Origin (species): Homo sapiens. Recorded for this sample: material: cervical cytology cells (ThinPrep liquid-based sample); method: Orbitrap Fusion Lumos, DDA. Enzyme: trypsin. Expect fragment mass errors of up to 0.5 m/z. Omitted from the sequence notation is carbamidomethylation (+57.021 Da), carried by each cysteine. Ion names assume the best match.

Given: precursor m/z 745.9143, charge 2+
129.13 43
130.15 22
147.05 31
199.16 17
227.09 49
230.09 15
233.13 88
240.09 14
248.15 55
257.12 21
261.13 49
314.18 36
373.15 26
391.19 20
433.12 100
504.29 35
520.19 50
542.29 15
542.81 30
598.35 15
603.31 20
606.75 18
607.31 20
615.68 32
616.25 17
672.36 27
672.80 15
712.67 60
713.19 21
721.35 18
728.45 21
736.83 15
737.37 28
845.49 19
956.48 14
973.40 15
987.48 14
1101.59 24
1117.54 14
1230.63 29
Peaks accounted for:
- y1 +K, 147.05
- y2 +T, 248.15
- y3 +E[Methyl], 391.19
- y4 +L, 504.29
- y5 +V, 603.31
- y7 +NK, 845.49
- y8 +Q, 973.40
- y9 +Q, 1101.59
- y10 +E, 1230.63
- y10^2, 615.68
- y11^2 +L, 672.36
- b2 +FL, 261.13
- b8, 987.48
- y1-18, 129.13
- y2-18, 230.09
- y8-17, 956.48
- a2, 233.13
- y3-18 or b3-17, 373.15
- prec-18^2, 736.83
Peptide candidates:
* FLEQQNKVLE[Methyl]TK, 90%
Mods: methylation on E10
Monoisotopic mass: 1489.8140 Da
Explained intensity: 49%
Bonds covered: 10 of 11
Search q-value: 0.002
Precursor neutral mass: 1489.814 Da
Stretches of unproven order: N6-K7